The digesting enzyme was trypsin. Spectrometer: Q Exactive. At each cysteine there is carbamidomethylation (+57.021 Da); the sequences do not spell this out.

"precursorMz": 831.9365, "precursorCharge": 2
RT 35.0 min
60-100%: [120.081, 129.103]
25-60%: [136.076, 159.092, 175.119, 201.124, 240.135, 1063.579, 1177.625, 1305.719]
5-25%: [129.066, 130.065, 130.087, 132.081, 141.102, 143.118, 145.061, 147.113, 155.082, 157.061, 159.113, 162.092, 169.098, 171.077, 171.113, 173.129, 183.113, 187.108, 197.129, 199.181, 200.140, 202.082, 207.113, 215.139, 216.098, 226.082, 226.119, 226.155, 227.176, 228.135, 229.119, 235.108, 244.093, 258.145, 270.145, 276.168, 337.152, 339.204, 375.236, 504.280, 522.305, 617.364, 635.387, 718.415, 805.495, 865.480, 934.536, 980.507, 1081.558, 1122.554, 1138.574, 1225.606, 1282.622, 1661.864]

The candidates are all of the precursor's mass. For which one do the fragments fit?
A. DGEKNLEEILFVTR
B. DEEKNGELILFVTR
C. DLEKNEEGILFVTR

Chosen: C (DLEKNEEGILFVTR). b and y ions with a match: 5 for A, 5 for B and 11 for C.

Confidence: confident, 99%
Identified fragments:
  120.081 F immonium
  175.119 y1
  201.124 a2
  229.119 b2
  276.168 y2
  375.236 y3
  522.305 y4
  635.387 y5
  805.495 y7
  934.536 y8
  1063.579 y9
  1177.625 y10
  1305.719 y11